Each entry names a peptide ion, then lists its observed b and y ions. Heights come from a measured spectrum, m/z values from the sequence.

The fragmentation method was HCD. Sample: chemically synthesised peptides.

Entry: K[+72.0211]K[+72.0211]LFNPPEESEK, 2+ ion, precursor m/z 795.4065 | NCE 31
147.113; 19.20 <y1>
276.155; 4.28 <y2>
363.187; 6.01 <y3>
401.239; 63.72 <b2>
408.193; 1.26 <y7^2>
492.230; 8.49 <y4>
514.324; 33.15 <b3>
621.273; 11.98 <y5>
657.832; 1.20 <b10^2>
661.392; 2.13 <b4>
695.348; 3.28 <y11^2>
718.325; 14.77 <y6>
775.435; 5.80 <b5>
815.378; 100.00 <y7>
872.488; 0.67 <b6>
929.421; 24.62 <y8>
1076.490; 31.74 <y9>
1189.573; 18.79 <y10>
1227.626; 3.33 <b9>
1314.658; 1.40 <b10>
1389.690; 4.51 <y11>
1443.700; 1.26 <b11>

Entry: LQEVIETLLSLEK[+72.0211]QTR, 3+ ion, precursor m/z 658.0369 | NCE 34
175.119; 100.00 <y1>
242.150; 29.54 <b2>
276.167; 11.33 <y2>
371.193; 35.91 <b3>
404.225; 30.42 <y3>
470.261; 11.35 <b4>
583.345; 11.39 <b5>
604.341; 35.69 <y4>
733.384; 59.42 <y5>
813.435; 14.64 <b7>
846.468; 26.88 <y6>
926.519; 8.82 <b8>
933.500; 71.68 <y7>
1046.584; 31.62 <y8>

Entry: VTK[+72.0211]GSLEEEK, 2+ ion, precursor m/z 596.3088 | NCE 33
147.113; 13.43 <y1>
201.123; 15.10 <b2>
276.155; 13.02 <y2>
401.239; 1.19 <b3>
405.198; 8.13 <y3>
458.261; 2.74 <b4>
496.251; 25.83 <y8^2>
534.241; 8.31 <y4>
546.775; 17.85 <y9^2>
647.325; 7.05 <y5>
734.357; 17.41 <y6>
791.378; 100.00 <y7>
991.494; 55.03 <y8>
1092.542; 17.15 <y9>

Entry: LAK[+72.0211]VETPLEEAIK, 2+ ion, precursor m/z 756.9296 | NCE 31
147.113; 15.84 <y1>
185.128; 17.82 <b2>
260.197; 12.28 <y2>
331.234; 7.43 <y3>
385.245; 100.00 <b3>
400.232; 1.56 <y7^2>
460.277; 11.73 <y4>
484.313; 8.18 <b4>
613.356; 1.99 <b5>
664.869; 2.91 <y11^2>
702.403; 8.07 <y6>
714.403; 4.22 <b6>
799.456; 44.36 <y7>
900.504; 29.25 <y8>
924.540; 0.89 <b8>
1029.546; 67.29 <y9>
1128.615; 44.56 <y10>
1253.662; 0.46 <b11>
1328.731; 3.53 <y11>
1399.768; 1.66 <y12>

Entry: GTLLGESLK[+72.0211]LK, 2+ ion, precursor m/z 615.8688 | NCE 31
147.113; 10.79 <y1>
159.076; 7.79 <b2>
260.197; 7.00 <y2>
272.160; 31.40 <b3>
385.245; 3.83 <b4>
395.239; 0.52 <y6^2>
442.266; 1.53 <b5>
460.313; 13.62 <y3>
480.292; 2.84 <y8^2>
536.834; 0.80 <y9^2>
571.309; 1.86 <b6>
573.397; 7.06 <y4>
658.341; 0.26 <b7>
660.429; 17.31 <y5>
789.472; 11.77 <y6>
846.493; 100.00 <y7>
959.577; 31.79 <y8>
971.541; 0.39 <b9>
1072.661; 4.02 <y9>

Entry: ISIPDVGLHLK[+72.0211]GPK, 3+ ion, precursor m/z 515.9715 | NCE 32
147.113; 3.43 <y1>
201.123; 25.29 <b2>
244.166; 4.10 <y2>
251.155; 0.59 <y4^2>
301.187; 10.09 <y3>
307.697; 0.34 <y5^2>
376.227; 4.53 <y6^2>
432.769; 1.40 <y7^2>
461.279; 3.14 <y8^2>
466.764; 0.44 <b9^2>
501.303; 6.90 <y4>
510.814; 23.52 <y9^2>
568.327; 10.14 <y10^2>
614.387; 10.86 <y5>
616.854; 100.00 <y11^2>
625.356; 0.10 <b6>
673.396; 8.51 <y12^2>
716.912; 1.91 <y13^2>
751.446; 13.71 <y6>
864.530; 3.26 <y7>
921.552; 17.80 <y8>
932.520; 3.14 <b9>
1020.620; 7.26 <y9>
1045.604; 0.23 <b10>
1135.647; 5.67 <y10>
1232.700; 5.53 <y11>

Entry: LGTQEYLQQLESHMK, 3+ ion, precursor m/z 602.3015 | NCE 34
147.113; 35.16 <y1>
171.113; 32.98 <b2>
272.160; 12.40 <b3>
278.153; 30.35 <y2>
400.219; 13.12 <b4>
415.212; 33.98 <y3>
502.244; 64.94 <y4>
557.290; 8.65 <y9^2>
631.287; 88.96 <y5>
638.821; 7.27 <y10^2>
692.325; 35.06 <b6>
744.371; 100.00 <y6>
764.376; 7.82 <b13^2>
805.409; 10.30 <b7>
846.406; 10.03 <y14^2>
872.429; 55.71 <y7>
1000.488; 49.95 <y8>
1113.572; 27.83 <y9>
1276.635; 23.10 <y10>
1405.678; 13.49 <y11>

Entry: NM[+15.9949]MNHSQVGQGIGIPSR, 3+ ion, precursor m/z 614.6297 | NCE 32
175.119; 29.81 <y1>
180.106; 2.90 <y3^2>
262.086; 0.46 <b2>
262.151; 6.11 <y2>
359.204; 50.05 <y3>
393.126; 2.59 <b3>
414.240; 1.28 <y8^2>
430.163; 4.55 <b7^2>
472.288; 10.17 <y4>
479.697; 1.72 <b8^2>
507.169; 3.38 <b4>
508.208; 3.64 <b9^2>
529.309; 100.00 <y5>
600.748; 3.16 <b11^2>
642.393; 10.77 <y6>
644.228; 4.28 <b5>
699.415; 37.35 <y7>
731.260; 5.99 <b6>
790.902; 1.31 <y15^2>
827.473; 8.55 <y8>
834.385; 1.23 <b16^2>
859.319; 9.14 <b7>
864.419; 0.83 <y16^2>
884.495; 11.56 <y9>
958.387; 6.04 <b8>
983.563; 1.52 <y10>
1015.408; 4.62 <b9>
1143.467; 0.42 <b10>
1200.488; 1.00 <b11>

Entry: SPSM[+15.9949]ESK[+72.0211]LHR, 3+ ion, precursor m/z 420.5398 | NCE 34
175.119; 100.00 <y1>
185.092; 48.44 <b2>
272.124; 7.65 <b3>
312.178; 77.34 <y2>
356.709; 15.06 <y5^2>
421.230; 12.27 <y6^2>
425.262; 53.22 <y3>
538.264; 17.30 <y8^2>
625.378; 23.89 <y4>
712.410; 53.27 <y5>
841.453; 54.59 <y6>

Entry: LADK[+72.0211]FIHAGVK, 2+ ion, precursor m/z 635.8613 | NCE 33
147.113; 41.43 <y1>
185.128; 36.55 <b2>
246.181; 4.86 <y2>
300.155; 13.90 <b3>
303.203; 25.98 <y3>
374.240; 52.64 <y4>
486.287; 23.95 <y8^2>
500.271; 15.88 <b4>
511.299; 76.46 <y5>
543.801; 38.18 <y9^2>
579.319; 45.14 <y10^2>
624.383; 54.88 <y6>
647.340; 14.03 <b5>
771.451; 100.00 <y7>
897.483; 5.14 <b7>
971.567; 29.83 <y8>
1025.542; 12.55 <b9>
1086.594; 69.58 <y9>
1124.610; 5.97 <b10>
1157.631; 31.71 <y10>

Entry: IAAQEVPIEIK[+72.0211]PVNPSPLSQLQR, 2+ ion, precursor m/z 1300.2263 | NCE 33
175.119; 14.00 <y1>
185.128; 6.62 <b2>
256.166; 3.14 <b3>
303.178; 3.03 <y2>
384.224; 5.90 <b4>
513.267; 15.56 <b5>
544.320; 2.15 <y4>
612.335; 10.64 <b6>
631.352; 2.55 <y5>
709.388; 2.39 <b7>
841.489; 10.53 <y7>
951.515; 2.42 <b9>
1025.574; 41.28 <y9>
1139.617; 20.94 <y10>
1238.685; 2.21 <y11>
1335.738; 100.00 <y12>
1535.854; 23.19 <y13>
1648.938; 12.57 <y14>
1777.981; 8.01 <y15>
1988.118; 41.21 <y17>

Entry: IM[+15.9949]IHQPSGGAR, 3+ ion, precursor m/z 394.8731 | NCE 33
152.092; 0.32 <y3^2>
175.119; 16.64 <y1>
224.119; 0.93 <y5^2>
246.156; 1.35 <y2>
256.138; 0.48 <b4^2>
261.127; 11.57 <b2>
272.646; 6.09 <y6^2>
303.178; 4.48 <y3>
320.168; 2.42 <b5^2>
360.199; 24.39 <y4>
374.211; 4.88 <b3>
405.204; 13.27 <y8^2>
447.231; 36.65 <y5>
461.746; 1.17 <y9^2>
511.270; 7.15 <b4>
535.264; 3.10 <y10^2>
544.284; 100.00 <y6>
639.328; 2.08 <b5>
672.342; 23.75 <y7>
809.401; 12.29 <y8>
922.485; 1.11 <y9>